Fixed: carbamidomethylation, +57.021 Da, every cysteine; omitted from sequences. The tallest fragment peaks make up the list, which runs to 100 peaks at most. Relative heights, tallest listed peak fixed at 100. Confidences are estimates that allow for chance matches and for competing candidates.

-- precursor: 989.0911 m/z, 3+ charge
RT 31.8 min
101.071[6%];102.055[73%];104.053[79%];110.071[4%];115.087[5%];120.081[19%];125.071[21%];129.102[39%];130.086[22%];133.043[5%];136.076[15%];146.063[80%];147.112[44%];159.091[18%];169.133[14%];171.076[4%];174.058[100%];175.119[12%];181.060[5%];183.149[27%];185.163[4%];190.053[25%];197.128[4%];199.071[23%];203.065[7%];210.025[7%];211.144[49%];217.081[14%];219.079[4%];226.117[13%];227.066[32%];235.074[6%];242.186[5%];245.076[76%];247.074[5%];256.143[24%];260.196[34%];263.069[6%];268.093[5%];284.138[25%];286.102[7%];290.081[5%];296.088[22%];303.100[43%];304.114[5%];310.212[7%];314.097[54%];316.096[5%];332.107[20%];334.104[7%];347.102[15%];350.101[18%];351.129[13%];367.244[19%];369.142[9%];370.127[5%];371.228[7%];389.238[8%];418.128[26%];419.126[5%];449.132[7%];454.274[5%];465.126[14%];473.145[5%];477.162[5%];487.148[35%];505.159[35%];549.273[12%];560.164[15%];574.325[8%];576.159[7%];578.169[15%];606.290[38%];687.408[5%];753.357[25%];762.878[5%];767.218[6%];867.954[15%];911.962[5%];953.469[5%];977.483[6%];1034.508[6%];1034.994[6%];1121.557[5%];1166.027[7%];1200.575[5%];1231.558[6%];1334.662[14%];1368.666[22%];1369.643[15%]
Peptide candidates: {"(ac)-MEDSM(ox)DMDMSPLRPQNYLFGCELK": 0.50, "(ac)-MEDSMDM(ox)DMSPLRPQNYLFGCELK": 0.40, "(ac)-MEDSMDMDM(ox)SPLRPQNYLFGCELK": 0.10}
Source protein: Nucleophosmin (NPM1, P06748)
Peak assignments for the first candidate: immonium Q (101.071), immonium E (102.055), immonium M (104.053), immonium F (120.081), y1-18 (129.102), y1-17 (130.086), immonium C(cam) (133.043), immonium Y (136.076), a1 (146.063), y1 (147.112), b1 (174.058), internal PL-28 (183.149), internal DS (203.065), internal PL (211.144), internal ED-28 (217.081), internal MS (219.079), internal PQ (226.117), internal ED-18 (227.066), internal SM(ox) (235.074), y2-18 (242.186), internal ED (245.076), internal DM (247.074), y2 (260.196), internal M(ox)D (263.069), internal CE (290.081), b2 (303.100), internal EDS-18 (314.097), internal DMS-18 (316.096), internal EDS (332.107), internal DMS (334.104), internal GCE (347.102), internal DSM(ox) (350.101), internal PLR (367.244), y3-18 (371.228), y3 (389.238), b3 (418.128), internal SPLR (454.274), internal DSM(ox)D (465.126), a4 (477.162), b4-18 (487.148), b4 (505.159), y4 (549.273), y5 (606.290), y6 (753.357), y12^2 (762.878), b6 (767.218), y14^2 (867.954), y17^2 (1034.508), y11 (1368.666)

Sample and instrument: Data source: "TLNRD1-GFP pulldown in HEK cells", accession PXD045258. Organism: Homo sapiens. The peptides come from proteins digested with trypsin. Acquisition: HCD on Orbitrap Fusion Lumos.